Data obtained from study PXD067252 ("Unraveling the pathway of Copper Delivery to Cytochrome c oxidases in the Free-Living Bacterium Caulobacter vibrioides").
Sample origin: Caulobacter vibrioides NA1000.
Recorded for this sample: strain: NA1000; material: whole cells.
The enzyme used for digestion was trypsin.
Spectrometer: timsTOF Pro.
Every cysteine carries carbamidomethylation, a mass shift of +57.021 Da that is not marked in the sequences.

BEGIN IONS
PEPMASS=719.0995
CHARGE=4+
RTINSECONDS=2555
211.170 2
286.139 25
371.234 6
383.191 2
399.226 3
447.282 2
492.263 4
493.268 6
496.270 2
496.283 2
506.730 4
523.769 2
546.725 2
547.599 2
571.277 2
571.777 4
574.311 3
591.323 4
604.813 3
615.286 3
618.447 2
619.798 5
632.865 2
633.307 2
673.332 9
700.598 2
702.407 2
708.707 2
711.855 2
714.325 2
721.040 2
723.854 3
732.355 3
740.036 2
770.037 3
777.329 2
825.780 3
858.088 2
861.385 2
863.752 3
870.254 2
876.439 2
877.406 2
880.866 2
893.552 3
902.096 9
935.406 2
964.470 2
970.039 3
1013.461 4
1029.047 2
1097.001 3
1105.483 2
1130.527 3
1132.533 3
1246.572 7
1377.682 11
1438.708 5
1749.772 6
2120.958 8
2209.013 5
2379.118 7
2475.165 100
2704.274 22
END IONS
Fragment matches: 574.311 (y4) | 506.730 (y8++) | 1246.572 (y10) | 673.332 (y11++) | 2120.958 (y17) | 2475.165 (y21) | 286.139 (b3) | 399.226 (b4) | 496.270 (b5) | 615.286 (y10-NH3++) | 591.323 (int(PAVSHV))
Putative peptide: GLDIPAVSHVFNYDVPHHADDYVHR - high, 90%
Modified residues: none | Molecular formula: C130H185N37O38 | Theoretical neutral mass: 2872.3681 Da | Precursor mass error: +0.3 ppm | Share of listed intensity explained: 47% | Backbone bonds with an ion: 8 of 24 | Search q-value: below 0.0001 | From protein: DEAD-box ATP-dependent RNA helicase RhpA (rhlB, A0A0H3C8I9) | Position in protein: 309-333 | Organism: Caulobacter vibrioides | Observed mass: 2872.369 Da | Residues whose order the peaks leave open: G1-D3, A6-S8, H9-D14, P16-H17, H18-D21, Y22-R25